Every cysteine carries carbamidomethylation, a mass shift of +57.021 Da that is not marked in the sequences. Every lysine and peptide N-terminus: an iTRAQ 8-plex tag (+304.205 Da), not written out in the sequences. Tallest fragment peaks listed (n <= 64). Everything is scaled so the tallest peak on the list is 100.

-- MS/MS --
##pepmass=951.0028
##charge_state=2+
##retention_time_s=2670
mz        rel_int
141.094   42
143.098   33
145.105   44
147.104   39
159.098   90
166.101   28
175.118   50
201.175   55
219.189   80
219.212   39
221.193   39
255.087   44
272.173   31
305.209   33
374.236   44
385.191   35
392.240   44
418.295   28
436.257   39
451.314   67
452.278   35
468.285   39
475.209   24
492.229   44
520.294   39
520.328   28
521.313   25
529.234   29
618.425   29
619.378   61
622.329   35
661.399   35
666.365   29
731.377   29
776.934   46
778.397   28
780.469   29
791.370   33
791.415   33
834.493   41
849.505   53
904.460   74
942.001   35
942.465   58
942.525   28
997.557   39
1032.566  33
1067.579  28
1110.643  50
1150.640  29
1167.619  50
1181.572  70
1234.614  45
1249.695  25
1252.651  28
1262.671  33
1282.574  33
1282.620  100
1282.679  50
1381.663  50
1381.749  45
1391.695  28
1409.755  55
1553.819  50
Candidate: SQVTNYLGIEWMR, probability 0.99
Modifications: only the fixed ones
Calculated mass: 1899.9820 Da
Error: +4.8 ppm
Intensity explained: 33%
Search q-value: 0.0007
Residues the ladder does not order: N5-Y6, I9-E10, W11-M12
Annotation: y10 at 1282.62; y7 at 904.46; y9 at 1181.57; b3 at 619.38; p-NH3²⁺ at 942.47; b10 at 1409.76; b8 at 1167.62; y1 at 175.12; y11 at 1381.66; a10 at 1381.75; b1 at 392.24; y3 at 492.23; b2 at 520.29; p-H2O²⁺ at 942.00; b9-H2O at 1262.67; whole tag at 305.21; y6 at 791.37; y3-NH3 at 475.21

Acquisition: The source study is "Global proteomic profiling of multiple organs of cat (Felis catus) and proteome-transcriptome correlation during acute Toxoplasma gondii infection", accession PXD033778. Species: Felis catus. Sample conditions: time: 7 days post-infection. The peptides result from digestion with trypsin. Instrument | TripleTOF 5600.